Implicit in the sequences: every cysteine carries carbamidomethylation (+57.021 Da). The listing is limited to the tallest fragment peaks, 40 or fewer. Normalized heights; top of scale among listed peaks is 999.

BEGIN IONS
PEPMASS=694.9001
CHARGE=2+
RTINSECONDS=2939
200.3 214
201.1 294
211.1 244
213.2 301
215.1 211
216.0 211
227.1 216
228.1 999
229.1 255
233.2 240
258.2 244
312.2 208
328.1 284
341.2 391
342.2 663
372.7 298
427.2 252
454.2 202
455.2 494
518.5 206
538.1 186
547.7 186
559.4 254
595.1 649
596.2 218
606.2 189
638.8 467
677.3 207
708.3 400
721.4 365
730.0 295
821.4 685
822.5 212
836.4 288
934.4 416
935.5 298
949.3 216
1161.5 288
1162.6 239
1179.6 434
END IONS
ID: NINLIIIGNNYK (very strong)
Modifications: none; Calculated mass: 1387.7823 Da; Backbone bonds with an ion: 7 of 11; From protein: HTH-type transcriptional regulator IolR (iolR, P46337); Precursor neutral mass: 1387.786 Da; Order not shown by the fragments: N1-I2, N9-K12
Peak labels: y4 (538.1) | y5 (595.1) | y6 (708.3) | y7 (821.4) | y8 (934.4) | y10 (1161.5) | b2 (228.1) | b3 (342.2) | b4 (455.2) | b2-NH3 (211.1) | a4 (427.2) | y5 iso1 (596.2) | y7 iso1 (822.5) | y8 iso1 (935.5) | y10 iso1 (1162.6)

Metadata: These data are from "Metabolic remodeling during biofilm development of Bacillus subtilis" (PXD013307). In terms of species, the sample is from Bacillus subtilis subsp. subtilis NCIB 3610 = ATCC 6051 = DSM 10. Recorded for this sample: strain: NCIB 3610; material: pellicle biofilm cells; time: 32 h. Digest: trypsin. Fragmentation | HCD. Low-resolution MS/MS; allow 0.5 m/z on fragment masses.